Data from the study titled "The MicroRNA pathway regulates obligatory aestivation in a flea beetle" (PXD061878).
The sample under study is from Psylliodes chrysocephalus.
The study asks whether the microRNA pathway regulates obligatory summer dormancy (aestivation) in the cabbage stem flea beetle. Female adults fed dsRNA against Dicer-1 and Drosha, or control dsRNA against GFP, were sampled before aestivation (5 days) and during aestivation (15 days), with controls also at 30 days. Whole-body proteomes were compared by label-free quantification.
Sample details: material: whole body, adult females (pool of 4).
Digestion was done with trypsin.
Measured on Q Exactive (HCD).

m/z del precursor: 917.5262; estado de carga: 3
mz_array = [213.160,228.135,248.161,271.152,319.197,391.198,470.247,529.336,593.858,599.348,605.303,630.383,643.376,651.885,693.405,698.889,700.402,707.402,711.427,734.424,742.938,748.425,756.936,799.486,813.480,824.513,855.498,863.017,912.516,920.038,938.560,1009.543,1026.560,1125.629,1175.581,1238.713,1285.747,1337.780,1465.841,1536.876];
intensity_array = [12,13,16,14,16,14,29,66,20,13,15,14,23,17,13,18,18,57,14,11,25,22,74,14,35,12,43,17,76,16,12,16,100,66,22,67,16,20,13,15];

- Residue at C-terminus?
  Residue: lysine (K).

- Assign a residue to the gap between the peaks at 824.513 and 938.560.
  The separation is 114.047, consistent with asparagine (N) at residue mass 114.043.

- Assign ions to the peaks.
  213.160 [internal VL] | 228.135 [internal LN] | 248.161 [y2] | 271.152 [b2] | 319.197 [y3] | 391.198 [internal LNY] | 470.247 [b4] | 529.336 [y5] | 599.348 [b10-NH3^2+] | 630.383 [y6] | 643.376 [b11^2+] | 698.889 [b12-NH3^2+] | 707.402 [b12^2+] | 711.427 [b6] | 748.425 [b13-NH3^2+] | 756.936 [b13^2+] | 813.480 [b14^2+] | 824.513 [b7] | 855.498 [y8] | 863.017 [b15^2+] | 912.516 [y9] | 920.038 [b16^2+] | 938.560 [b8] | 1026.560 [y10] | 1125.629 [y11] | 1238.713 [y12] | 1285.747 [b11] | 1337.780 [y13] | 1465.841 [y14] | 1536.876 [y15]

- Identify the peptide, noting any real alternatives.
  NRAQKLLNYLAQVLVNGPQTPLATK
P(correct): 99%

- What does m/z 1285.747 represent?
  The signal at m/z 1285.747 corresponds to b11, namely the first 11 residues (NRAQKLLNYLA), charge 1+.

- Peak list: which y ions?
  y2, y3, y5, y6, y8, y9, y10, y11, y12, y13, y14 and y15.